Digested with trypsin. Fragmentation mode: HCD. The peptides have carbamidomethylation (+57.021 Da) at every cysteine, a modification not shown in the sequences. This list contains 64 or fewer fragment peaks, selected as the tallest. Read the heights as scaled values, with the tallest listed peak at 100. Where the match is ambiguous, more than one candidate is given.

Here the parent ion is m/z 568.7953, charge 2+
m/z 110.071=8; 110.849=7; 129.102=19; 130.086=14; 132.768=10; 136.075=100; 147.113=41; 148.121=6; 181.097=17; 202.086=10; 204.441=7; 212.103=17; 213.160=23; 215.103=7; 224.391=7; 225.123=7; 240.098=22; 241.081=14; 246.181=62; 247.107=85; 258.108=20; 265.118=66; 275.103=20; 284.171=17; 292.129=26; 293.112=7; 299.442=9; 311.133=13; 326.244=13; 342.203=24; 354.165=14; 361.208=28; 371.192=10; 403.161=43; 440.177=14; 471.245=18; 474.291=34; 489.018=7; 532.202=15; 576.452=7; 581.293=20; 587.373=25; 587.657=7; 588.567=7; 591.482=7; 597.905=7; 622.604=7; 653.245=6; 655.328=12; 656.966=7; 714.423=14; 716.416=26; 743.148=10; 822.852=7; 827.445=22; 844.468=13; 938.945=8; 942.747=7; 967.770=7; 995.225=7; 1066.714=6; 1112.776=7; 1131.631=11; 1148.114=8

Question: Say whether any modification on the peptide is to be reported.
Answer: Reportable modification: yes; deamidation on N7.

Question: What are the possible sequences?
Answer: EYQELLN(+0.98)VK
Assignment confidence: 0.99

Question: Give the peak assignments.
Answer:
147.113	y1
246.181	y2
361.208	y3
474.291	y4
587.373	y5
716.416	y6
844.468	y7
293.112	b2
129.102	y1-18
130.086	y1-17
827.445	y7-17
275.103	b2-18
403.161	b3-18
532.202	b4-18
265.118	a2
215.103	int N(+0.98)V
240.098	int QE-18
258.108	int QE
292.129	int YQ
342.203	int LLN(+0.98)
371.192	int QEL
471.245	int ELLN(+0.98)
136.075	imm. Y